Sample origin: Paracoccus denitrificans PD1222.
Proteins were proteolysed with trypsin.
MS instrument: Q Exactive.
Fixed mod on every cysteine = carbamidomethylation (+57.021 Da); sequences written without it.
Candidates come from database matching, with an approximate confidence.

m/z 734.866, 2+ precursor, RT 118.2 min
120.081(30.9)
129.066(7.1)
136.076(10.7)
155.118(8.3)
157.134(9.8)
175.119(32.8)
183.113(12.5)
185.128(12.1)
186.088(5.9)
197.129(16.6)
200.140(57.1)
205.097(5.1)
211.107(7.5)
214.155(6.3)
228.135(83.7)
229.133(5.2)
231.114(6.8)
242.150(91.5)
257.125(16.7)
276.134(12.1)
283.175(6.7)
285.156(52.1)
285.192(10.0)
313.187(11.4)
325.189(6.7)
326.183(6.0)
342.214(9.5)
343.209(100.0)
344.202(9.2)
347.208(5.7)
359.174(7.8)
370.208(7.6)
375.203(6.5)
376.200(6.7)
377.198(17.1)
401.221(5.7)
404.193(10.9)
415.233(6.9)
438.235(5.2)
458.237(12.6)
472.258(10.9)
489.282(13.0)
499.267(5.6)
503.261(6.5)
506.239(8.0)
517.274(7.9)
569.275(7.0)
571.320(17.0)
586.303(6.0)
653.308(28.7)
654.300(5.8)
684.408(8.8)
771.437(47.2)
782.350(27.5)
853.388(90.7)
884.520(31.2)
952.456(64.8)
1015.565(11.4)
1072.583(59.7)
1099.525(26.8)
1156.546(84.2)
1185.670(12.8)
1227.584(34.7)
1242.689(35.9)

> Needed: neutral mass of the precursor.
Neutral mass = 2 × (m/z − 1.00728) = 1467.717 Da.

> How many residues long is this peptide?
A total of 14 residues.

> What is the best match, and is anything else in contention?
* GALAGFVAEFEAMR (confident)

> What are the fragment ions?
242.150: b3, 853.388: y7, 1156.546: y10, 952.456: y8, 1227.584: y11, 175.119: y1, 120.081: F immonium, 653.308: y5, 782.350: y6, 1099.525: y9, 377.198: y3, 489.282: a6, 276.134: AGF internal, 185.128: AL internal, 313.187: b4, 285.192: a4, 157.134: AL-CO internal, 342.214: a5, 506.239: y4, 517.274: b6, 370.208: b5, 129.066: b2, 375.203: AGFV internal, 214.155: a3, 499.267: b6-H2O, 205.097: GF internal
Probably mixed in: NLGLGMISILDPAR (2+), giving 228.135: b2, 285.156: b3, 343.209: y3, 458.237: y4, 571.320: y5, 586.303: b6, 684.408: y6, 771.437: y7, 884.520: y8, 1015.565: y9, 1072.583: y10, 1185.670: y11, 1242.689: y12